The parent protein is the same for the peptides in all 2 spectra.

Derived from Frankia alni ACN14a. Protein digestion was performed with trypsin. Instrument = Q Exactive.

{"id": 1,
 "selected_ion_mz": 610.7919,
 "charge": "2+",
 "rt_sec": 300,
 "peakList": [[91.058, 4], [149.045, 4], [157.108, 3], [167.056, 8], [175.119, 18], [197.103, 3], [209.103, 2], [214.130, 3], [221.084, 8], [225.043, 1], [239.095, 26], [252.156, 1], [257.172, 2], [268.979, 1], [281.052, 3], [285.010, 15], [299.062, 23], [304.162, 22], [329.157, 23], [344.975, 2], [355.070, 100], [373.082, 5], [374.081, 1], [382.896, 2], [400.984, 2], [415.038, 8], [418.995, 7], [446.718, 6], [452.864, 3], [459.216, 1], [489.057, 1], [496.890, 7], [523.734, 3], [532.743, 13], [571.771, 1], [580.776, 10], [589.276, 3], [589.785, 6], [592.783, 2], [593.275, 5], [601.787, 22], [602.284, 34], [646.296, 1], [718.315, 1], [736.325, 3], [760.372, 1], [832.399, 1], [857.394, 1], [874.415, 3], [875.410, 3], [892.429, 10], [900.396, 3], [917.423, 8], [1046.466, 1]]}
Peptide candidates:
1. GRDPYGRDER, probability 99%
Labelled peaks:
  157.108 y1-H2O+
  175.119 y1+
  197.103 b2-NH3+
  214.130 b2+
  304.162 y2+
  329.157 b3+
  446.718 y7++
  459.216 b8++
  523.734 b9++
  589.276 b5+
  601.787 precursor-H2O++
  602.284 precursor-NH3++
  646.296 b6+
  718.315 int(PYGRDE)
  874.415 y7-H2O+
  875.410 y7-NH3+
  892.429 y7+
  900.396 b8-NH3+
  917.423 b8+
  1046.466 b9+

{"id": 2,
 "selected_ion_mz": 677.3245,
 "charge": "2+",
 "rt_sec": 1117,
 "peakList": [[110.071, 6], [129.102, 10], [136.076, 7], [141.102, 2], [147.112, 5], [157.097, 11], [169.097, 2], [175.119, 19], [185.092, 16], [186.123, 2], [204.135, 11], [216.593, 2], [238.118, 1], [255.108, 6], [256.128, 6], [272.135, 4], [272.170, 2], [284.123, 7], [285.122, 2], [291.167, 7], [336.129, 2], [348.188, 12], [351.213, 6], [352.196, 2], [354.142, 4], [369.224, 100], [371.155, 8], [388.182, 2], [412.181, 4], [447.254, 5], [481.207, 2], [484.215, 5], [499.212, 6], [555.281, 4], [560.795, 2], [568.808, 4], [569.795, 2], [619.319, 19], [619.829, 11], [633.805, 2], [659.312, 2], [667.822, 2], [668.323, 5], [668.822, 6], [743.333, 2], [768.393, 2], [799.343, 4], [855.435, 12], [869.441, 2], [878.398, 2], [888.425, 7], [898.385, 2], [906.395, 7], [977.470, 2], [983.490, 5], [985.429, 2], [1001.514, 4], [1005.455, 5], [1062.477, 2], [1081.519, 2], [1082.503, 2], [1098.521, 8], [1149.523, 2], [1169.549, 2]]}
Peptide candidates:
1. SPADQSNVADPPR, probability 99%
Labelled peaks:
  141.102 int(PA-CO)
  157.097 a2+
  169.097 int(PA)
  175.119 y1+
  185.092 b2+
  238.118 b3-H2O+
  256.128 b3+
  272.170 y2+
  284.123 int(PAD)
  351.213 y3-H2O+
  352.196 y3-NH3+
  369.224 y3+
  371.155 b4+
  412.181 int(PADQ)
  481.207 b5-H2O+
  499.212 b5+
  555.281 y5+
  633.805 y12++
  668.323 precursor-H2O++
  668.822 precursor-NH3++
  768.393 y7+
  799.343 b8+
  855.435 y8+
  983.490 y9+
  985.429 b10+
  1098.521 y10+
  1169.549 y11+

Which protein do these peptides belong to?
FHA domain-containing protein (FRAAL6520, Q0RBP1).

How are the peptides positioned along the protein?
SPADQSNVADPPR (72-84), GRDPYGRDER (140-149).

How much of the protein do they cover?
The peptides cover 23 of the 514 residues, i.e. 4%.